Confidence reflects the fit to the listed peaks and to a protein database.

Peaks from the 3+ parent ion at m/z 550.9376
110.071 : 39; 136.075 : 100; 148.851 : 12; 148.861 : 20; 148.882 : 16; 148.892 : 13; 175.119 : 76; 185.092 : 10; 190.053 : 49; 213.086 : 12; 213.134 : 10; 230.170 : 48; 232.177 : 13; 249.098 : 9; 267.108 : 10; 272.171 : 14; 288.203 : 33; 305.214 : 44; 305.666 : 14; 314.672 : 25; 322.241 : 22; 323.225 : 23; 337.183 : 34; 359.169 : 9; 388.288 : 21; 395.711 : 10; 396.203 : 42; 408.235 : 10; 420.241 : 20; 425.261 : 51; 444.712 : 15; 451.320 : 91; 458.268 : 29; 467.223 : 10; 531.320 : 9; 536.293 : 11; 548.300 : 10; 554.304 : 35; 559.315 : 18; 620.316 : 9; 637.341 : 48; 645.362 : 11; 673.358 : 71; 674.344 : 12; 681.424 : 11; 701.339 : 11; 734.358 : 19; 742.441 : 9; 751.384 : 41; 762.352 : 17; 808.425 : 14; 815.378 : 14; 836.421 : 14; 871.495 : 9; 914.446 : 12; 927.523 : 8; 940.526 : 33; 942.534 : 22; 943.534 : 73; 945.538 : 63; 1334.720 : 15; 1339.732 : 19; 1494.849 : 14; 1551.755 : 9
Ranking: {"[TMTpro]-H[Oxidation]TNYNM[Oxidation]EHIR": "very likely, 90%"}
Monoisotopic mass: 1649.7905 Da
Intensity explained: 46%
Cleavages seen: 9 of 9
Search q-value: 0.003
Species: Mus musculus
Interpreted peaks: 175.119: y1, 288.203: y2, 425.261: y3, 213.134: y3^2, 554.304: y4, 701.339: y5, 815.378: y6, 458.268: b1, 559.315: b2, 673.358: b3, 337.183: b3^2, 836.421: b4, 408.235: y3-NH3, 536.293: y4-H2O, 637.341: y5-CH4SO, 751.384: y6-CH4SO, 914.446: y7-CH4SO, 467.223: b5-NH3^2, 531.320: a2, 645.362: a3, 808.425: a4, 110.071: imm(H), 136.075: imm(Y), 305.214: intact tag

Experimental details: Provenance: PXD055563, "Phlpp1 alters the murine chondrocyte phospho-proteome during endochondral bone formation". The material is from Mus musculus. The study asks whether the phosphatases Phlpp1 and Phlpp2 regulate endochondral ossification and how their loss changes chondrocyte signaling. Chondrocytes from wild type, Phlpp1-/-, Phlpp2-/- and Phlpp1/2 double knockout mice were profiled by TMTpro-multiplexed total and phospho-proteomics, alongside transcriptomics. Recorded for this sample: material: chondrocytes; extract: total protein (unenriched); fraction: 04. Protease for the digest: trypsin. Spectra were acquired on Orbitrap Fusion Lumos.